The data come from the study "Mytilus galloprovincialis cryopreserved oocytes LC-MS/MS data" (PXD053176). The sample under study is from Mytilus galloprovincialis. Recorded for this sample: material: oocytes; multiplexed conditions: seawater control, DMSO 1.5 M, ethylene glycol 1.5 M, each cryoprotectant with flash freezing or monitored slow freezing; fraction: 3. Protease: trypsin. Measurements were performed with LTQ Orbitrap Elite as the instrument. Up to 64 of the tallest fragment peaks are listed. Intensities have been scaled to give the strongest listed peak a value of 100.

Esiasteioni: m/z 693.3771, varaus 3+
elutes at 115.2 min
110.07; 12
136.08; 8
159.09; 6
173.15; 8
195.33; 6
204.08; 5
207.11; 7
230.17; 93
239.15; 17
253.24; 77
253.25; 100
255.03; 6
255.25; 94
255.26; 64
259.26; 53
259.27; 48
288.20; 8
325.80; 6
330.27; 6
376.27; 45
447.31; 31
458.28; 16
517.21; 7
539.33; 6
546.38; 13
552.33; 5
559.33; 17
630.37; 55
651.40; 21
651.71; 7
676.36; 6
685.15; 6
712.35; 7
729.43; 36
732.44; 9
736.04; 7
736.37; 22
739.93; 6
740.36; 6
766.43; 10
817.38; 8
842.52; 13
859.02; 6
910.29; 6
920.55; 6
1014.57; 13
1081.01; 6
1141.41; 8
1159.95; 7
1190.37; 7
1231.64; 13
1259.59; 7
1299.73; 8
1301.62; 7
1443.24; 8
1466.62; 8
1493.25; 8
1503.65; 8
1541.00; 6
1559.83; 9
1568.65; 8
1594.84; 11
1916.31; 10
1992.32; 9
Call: (+229.16)-TEVAVLGDTC(+57.02)AGEVAK(+229.16) (prob. 0.99)
PTMs: a TMT 6/10/11-plex tag on the N-terminus, carbamidomethylation on C10 and a TMT 6/10/11-plex tag on K16 | Elemental formula: C83[13C]8H154N20[15N]2O30S | Calculated monoisotopic mass: 2077.1131 Da | Error: -1.7 ppm | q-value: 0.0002 | Precursor neutral mass: 2077.109 Da | Stretches of unproven order: T1-V3, G7-D8, T9-A11, G12-E13
Identified fragments:
110.07; 12 none
136.08; 8 none
159.09; 6 none
173.15; 8 none
195.33; 6 none
204.08; 5 none
207.11; 7 none
230.17; 93 intact tag
239.15; 17 none
253.24; 77 none
253.25; 100 none
255.03; 6 none
255.25; 94 none
255.26; 64 none
259.26; 53 none
259.27; 48 none
288.20; 8 none
325.80; 6 none
330.27; 6 none
376.27; 45 y1
447.31; 31 y2
458.28; 16 none
517.21; 7 none
539.33; 6 none
546.38; 13 y3
552.33; 5 none
559.33; 17 b3
630.37; 55 b4
651.40; 21 none
651.71; 7 none
676.36; 6 none
685.15; 6 none
712.35; 7 none
729.43; 36 b5
732.44; 9 y5
736.04; 7 none
736.37; 22 none
739.93; 6 none
740.36; 6 none
766.43; 10 none
817.38; 8 none
842.52; 13 b6
859.02; 6 none
910.29; 6 none
920.55; 6 none
1014.57; 13 b8
1081.01; 6 none
1141.41; 8 none
1159.95; 7 none
1190.37; 7 none
1231.64; 13 none
1259.59; 7 none
1299.73; 8 none
1301.62; 7 none
1443.24; 8 none
1466.62; 8 none
1493.25; 8 none
1503.65; 8 none
1541.00; 6 none
1559.83; 9 none
1568.65; 8 none
1594.84; 11 none
1916.31; 10 none
1992.32; 9 none